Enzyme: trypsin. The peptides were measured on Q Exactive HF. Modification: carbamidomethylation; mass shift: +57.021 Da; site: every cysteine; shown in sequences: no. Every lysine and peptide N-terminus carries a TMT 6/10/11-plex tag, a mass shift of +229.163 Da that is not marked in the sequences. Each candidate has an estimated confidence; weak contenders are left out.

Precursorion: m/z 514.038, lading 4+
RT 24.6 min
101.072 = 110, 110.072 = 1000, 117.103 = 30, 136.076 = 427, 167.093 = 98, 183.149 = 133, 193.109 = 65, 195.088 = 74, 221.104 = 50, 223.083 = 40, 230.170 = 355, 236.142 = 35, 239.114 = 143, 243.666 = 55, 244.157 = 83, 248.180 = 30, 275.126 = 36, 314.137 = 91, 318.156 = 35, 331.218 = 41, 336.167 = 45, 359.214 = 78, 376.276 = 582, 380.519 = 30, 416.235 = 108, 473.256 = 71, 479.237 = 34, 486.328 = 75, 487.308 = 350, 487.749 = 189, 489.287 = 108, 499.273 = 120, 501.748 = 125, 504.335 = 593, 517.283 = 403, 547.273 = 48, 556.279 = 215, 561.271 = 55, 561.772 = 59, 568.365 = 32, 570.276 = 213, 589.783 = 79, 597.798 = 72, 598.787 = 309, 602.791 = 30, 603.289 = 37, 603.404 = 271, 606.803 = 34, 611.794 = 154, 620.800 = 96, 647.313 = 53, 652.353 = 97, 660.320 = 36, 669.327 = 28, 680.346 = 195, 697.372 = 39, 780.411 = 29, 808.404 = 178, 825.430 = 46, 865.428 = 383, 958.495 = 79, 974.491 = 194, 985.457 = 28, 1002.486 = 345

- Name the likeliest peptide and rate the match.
  EGTYQGHHTPIVQK, 0.99

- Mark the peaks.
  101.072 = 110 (Imm-Q), 110.072 = 1000 (Imm-H), 117.103 = 30 (n/a), 136.076 = 427 (Imm-Y), 167.093 = 98 (internal GH-28), 183.149 = 133 (n/a), 193.109 = 65 (n/a), 195.088 = 74 (internal GH), 221.104 = 50 (internal HT-18), 223.083 = 40 (n/a), 230.170 = 355 (tag ion), 236.142 = 35 (n/a), 239.114 = 143 (internal HT), 243.666 = 55 (n/a), 244.157 = 83 (y2-17^2+), 248.180 = 30 (n/a), 275.126 = 36 (internal HH), 314.137 = 91 (n/a), 318.156 = 35 (internal HTP-18), 331.218 = 41 (a1), 336.167 = 45 (internal HTP), 359.214 = 78 (b1), 376.276 = 582 (y1), 380.519 = 30 (b8^3+), 416.235 = 108 (b2), 473.256 = 71 (n/a), 479.237 = 34 (n/a), 486.328 = 75 (y2-18), 487.308 = 350 (y2-17), 487.749 = 189 (n/a), 489.287 = 108 (a3), 499.273 = 120 (b3-18), 501.748 = 125 (b7^2+), 504.335 = 593 (y2), 517.283 = 403 (b3), 547.273 = 48 (n/a), 556.279 = 215 (n/a), 561.271 = 55 (b8-18^2+), 561.772 = 59 (b8-18^2+ 13C), 568.365 = 32 (n/a), 570.276 = 213 (b8^2+), 589.783 = 79 (n/a), 597.798 = 72 (n/a), 598.787 = 309 (n/a), 602.791 = 30 (n/a), 603.289 = 37 (n/a), 603.404 = 271 (y3), 606.803 = 34 (n/a), 611.794 = 154 (b9-18^2+), 620.800 = 96 (b9^2+), 647.313 = 53 (n/a), 652.353 = 97 (a4), 660.320 = 36 (b10-18^2+), 669.327 = 28 (b10^2+), 680.346 = 195 (b4), 697.372 = 39 (n/a), 780.411 = 29 (a5), 808.404 = 178 (b5), 825.430 = 46 (n/a), 865.428 = 383 (b6), 958.495 = 79 (n/a), 974.491 = 194 (a7), 985.457 = 28 (b7-17), 1002.486 = 345 (b7)

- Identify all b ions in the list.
  b1, b2, b3, b4, b5, b6, b7, b8, b9 and b10.

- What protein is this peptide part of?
  Cytochrome c oxidase subunit 3 (mt-Co3, P00416), residues 64 to 77 (not unique: other genes encoding it, 2).

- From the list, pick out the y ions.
  y1, y2 and y3.

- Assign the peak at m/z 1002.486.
  Ion b7 is the peak at m/z 1002.486: the first 7 residues (EGTYQGH), charge 1+.